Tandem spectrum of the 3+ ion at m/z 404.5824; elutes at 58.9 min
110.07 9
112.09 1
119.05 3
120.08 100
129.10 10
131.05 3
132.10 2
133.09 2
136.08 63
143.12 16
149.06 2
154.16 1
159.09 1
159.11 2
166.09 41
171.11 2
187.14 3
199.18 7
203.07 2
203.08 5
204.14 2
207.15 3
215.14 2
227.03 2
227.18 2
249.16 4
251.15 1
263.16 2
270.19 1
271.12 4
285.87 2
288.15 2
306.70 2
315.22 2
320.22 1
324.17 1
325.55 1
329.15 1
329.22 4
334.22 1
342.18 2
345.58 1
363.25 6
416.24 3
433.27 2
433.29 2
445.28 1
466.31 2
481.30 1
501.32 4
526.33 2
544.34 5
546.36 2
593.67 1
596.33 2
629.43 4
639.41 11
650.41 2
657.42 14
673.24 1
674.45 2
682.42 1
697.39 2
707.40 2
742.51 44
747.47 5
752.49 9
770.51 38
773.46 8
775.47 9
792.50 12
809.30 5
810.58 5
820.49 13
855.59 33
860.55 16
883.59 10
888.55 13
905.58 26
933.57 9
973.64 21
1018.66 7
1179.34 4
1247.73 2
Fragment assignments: 112.09 = R-NH3 immonium; 120.08 = F immonium; 136.08 = Y immonium; 166.09 = y1; 199.18 = internal LI-CO; 227.18 = internal LI; 271.12 = b2-NH3; 288.15 = b2; 329.15 = y2; 329.22 = b5²⁺; 416.24 = b3; 433.29 = b7-H2O²⁺; 526.33 = b4-H2O; 544.34 = b4; 629.43 = a5; 639.41 = b5-H2O; 657.42 = b5; 742.51 = a6; 752.49 = b6-H2O; 770.51 = b6; 855.59 = a7; 883.59 = b7
Best hit: MRKKLILYF (firm)
Mods: none
Formula: C59H98N14O11S
Monoisotopic mass: 1210.7260 Da
Mass error: -0.5 ppm
Explained intensity: 59%
Bonds covered: 7 of 8
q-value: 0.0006
Measured neutral mass: 1210.725 Da

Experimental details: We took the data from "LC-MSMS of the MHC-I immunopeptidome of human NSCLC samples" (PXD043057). The origin of the sample is Homo sapiens. Recorded for this sample: material: lung tumor tissue; clinical group: non-small cell lung carcinoma; extract: MHC class I immunoprecipitation (W6/32), eluted peptides. Proteolytic digestion was not part of the sample preparation. Measurements were performed with orbitrap as the instrument.